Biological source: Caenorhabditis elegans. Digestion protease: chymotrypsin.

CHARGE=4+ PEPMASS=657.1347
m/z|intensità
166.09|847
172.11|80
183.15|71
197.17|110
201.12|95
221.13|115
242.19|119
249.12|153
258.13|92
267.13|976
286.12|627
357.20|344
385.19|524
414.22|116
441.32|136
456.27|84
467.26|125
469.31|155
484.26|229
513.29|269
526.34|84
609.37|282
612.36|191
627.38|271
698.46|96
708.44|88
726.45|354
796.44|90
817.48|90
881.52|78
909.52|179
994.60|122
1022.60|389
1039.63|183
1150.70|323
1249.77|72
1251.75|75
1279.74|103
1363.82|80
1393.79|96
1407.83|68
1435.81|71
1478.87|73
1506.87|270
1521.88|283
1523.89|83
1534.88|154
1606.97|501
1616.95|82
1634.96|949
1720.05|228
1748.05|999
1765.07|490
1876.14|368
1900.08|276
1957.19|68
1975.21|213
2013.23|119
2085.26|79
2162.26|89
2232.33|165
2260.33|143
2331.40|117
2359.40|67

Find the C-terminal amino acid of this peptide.
Phenylalanine [F].

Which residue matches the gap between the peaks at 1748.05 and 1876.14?
The residue mass of lysine (K) is 128.09, which matches the gap of 128.09.

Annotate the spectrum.
166.09  y1
267.13  y2
1900.08  y18
242.19  b2
469.31  b5
526.34  b6
627.38  b7
726.45  b8
1363.82  b14
1521.88  b16
1634.96  b17
1748.05  b18
1876.14  b19
2260.33  b23
2359.40  b24
249.12  y2-H2O
609.37  b7-H2O
708.44  b8-H2O
1616.95  b17-H2O
441.32  a5
698.46  a8
1606.97  a17
1720.05  a18
2232.33  a23
2331.40  a24
201.12  internal TV
286.12  internal PGM
385.19  internal PGMV
414.22  internal KPGM
484.26  internal PGMVV

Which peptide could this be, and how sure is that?
1. KIGGIGTVPVGRVETGIIKPGMVVTF (near certain)

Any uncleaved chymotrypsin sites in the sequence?
Missed cleavages: none.

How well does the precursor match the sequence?
The calculated value is m/z 657.1345, and the resulting error is +0.4 ppm.